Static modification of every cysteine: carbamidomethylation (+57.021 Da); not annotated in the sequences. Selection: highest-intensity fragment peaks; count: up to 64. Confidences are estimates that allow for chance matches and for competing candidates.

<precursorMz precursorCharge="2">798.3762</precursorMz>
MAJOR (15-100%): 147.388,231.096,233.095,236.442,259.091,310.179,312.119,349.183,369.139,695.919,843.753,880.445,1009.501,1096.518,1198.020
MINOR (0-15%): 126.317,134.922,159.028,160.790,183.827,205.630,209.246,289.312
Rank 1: EEAGLSEDELNVYK (prob. 0.90)
Formula: C68H106N16O28 | Calculated mass: 1594.7362 Da | Precursor mass error: +1.0 ppm | Precursor neutral mass: 1594.738 Da
Peaks accounted for:
- 231.096: a2
- 259.091: b2
- 310.179: y2
- 312.119: b3-18
- 369.139: b4-18
- 880.445: y7
- 1009.501: y8
- 1096.518: y9

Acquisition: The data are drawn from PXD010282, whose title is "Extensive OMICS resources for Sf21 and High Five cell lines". The study's record names Spodoptera frugiperda and Trichoplusia ni. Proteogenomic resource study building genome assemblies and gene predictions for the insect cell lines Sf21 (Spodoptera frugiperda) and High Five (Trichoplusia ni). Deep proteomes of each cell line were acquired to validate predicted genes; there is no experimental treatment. Experimental condition: strain: High Five; material: cells; extract: tryptic peptides, high pH reversed-phase prefractionated; method: MaxQuant Andromeda peak list, HCD FTMS. The proteins underwent trypsin digestion. Multiply charged fragments may be listed at their singly charged m/z, since the data were charge-deconvoluted.